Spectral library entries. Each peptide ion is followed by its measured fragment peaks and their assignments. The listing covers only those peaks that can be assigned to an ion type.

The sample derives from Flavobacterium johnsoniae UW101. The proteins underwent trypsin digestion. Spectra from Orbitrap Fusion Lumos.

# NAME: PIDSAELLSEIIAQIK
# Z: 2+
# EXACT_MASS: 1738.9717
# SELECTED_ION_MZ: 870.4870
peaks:
147.112  8.1 y(1)
183.148  100.0 a(2)
200.102  16.2 int. AQ
201.086  8.9 int. AE
211.143  25.2 b(2)
217.081  8.5 int. SE
227.174  8.1 int. LL
260.195  16.5 y(2)
313.186  13.8 int. IAQ
326.169  53.2 b(3)
330.164  19.3 int. LSE
371.228  17.3 y(3)-NH3
395.192  10.7 b(4)-H2O
413.200  16.1 b(4)
443.249  14.3 int. ELLS
456.244  10.8 a(5)
459.290  40.8 y(4)
484.237  9.7 b(5)
572.373  9.2 y(5)
613.281  17.4 b(6)
726.357  9.8 b(7)
901.531  14.9 y(8)
1014.616  13.4 y(9)
Match probability: 99%

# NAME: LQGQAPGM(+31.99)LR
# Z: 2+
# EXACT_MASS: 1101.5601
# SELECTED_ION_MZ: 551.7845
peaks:
175.118  8.7 y(1)
186.087  3.5 int. QG
225.122  11.2 b(2)-NH3
226.118  4.8 int. APG
242.149  21.0 b(2)
288.202  3.8 y(2)
299.170  3.4 b(3)
303.157  3.3 y(5)²⁺
451.229  5.3 y(3)
543.266  3.4 p-NH3²⁺
588.278  5.3 y(5)-NH3
605.305  61.2 y(5)
676.342  29.6 y(6)
804.403  6.2 y(7)
844.393  5.5 y(8)-NH3
861.421  100.0 y(8)
972.452  5.2 y(9)-NH3
989.475  3.5 y(9)
Match probability: 90%

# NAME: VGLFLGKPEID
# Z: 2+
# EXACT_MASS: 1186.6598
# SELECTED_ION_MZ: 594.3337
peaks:
120.080  41.3 immonium F
129.101  32.2 a(2)
134.044  6.8 y(1)
143.117  4.8 int. GL-CO
157.096  16.8 b(2)
171.112  4.7 int. GL
186.122  36.3 int. GK
199.106  8.1 int. PE-CO
227.101  47.8 int. PE
233.163  37.9 int. LF-CO
247.128  13.2 y(2)
261.158  27.2 int. LF
270.180  47.8 b(3)
299.206  15.4 int. LGK
318.180  32.3 int. GLF
340.185  36.9 int. PEI
376.171  3.0 y(3)
389.252  18.8 a(4)
412.217  4.8 int. GKPE
417.247  10.1 b(4)
431.263  12.0 int. GLFL
446.275  7.4 int. FLGK
455.211  9.7 y(4)-H2O
473.222  100.0 y(4)
502.337  6.0 a(5)
530.331  3.6 b(5)
601.316  9.6 y(5)
658.337  60.0 y(6)
715.449  3.6 b(7)
771.420  41.1 y(7)
918.487  24.1 y(8)
941.540  13.2 b(9)
1088.589  9.1 y(10)
Match probability: 99%